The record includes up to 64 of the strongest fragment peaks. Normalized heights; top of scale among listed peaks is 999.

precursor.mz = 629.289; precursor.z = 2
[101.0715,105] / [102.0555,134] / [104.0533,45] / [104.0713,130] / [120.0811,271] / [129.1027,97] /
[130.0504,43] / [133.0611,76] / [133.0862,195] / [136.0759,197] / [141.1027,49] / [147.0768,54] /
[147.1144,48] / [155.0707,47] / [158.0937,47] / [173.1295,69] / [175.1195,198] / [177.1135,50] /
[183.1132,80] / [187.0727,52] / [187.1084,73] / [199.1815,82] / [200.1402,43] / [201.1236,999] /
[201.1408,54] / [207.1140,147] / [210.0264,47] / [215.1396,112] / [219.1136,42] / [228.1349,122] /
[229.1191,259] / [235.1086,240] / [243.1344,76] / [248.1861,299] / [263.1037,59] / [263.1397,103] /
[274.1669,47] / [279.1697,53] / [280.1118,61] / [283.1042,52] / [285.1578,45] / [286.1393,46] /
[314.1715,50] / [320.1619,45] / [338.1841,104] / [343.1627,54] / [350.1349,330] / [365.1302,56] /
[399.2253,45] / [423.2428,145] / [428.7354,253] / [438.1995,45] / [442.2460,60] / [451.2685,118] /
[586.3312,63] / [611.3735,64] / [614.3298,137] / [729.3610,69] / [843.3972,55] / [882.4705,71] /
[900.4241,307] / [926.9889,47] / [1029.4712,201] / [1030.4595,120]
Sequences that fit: {"DLEGNDYLYR": 0.99}
Modified residues: none
Monoisotopic mass: 1256.5673 Da
Protein: Ribulose bisphosphate carboxylase/oxygenase activase AAA helical domain-containing protein (AXG93_2752s1910, A0A176VVL5)
Position in protein: 191-200
Taxon: Marchantia polymorpha
Residues the ladder does not order: D1-L2
Matched peaks: {"102.06": "immonium E", "136.08": "immonium Y", "158.09": "y1-NH3", "175.12": "y1", "201.12": "a2", "229.12": "b2", "338.18": "y2", "451.27": "y3", "614.33": "y4", "729.36": "y5", "843.40": "y6", "900.42": "y7", "1029.47": "y8"}

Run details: Source organism: Marchantia polymorpha. The digestion used trypsin. The measurements used Q Exactive as the mass spectrometer and HCD for fragmentation.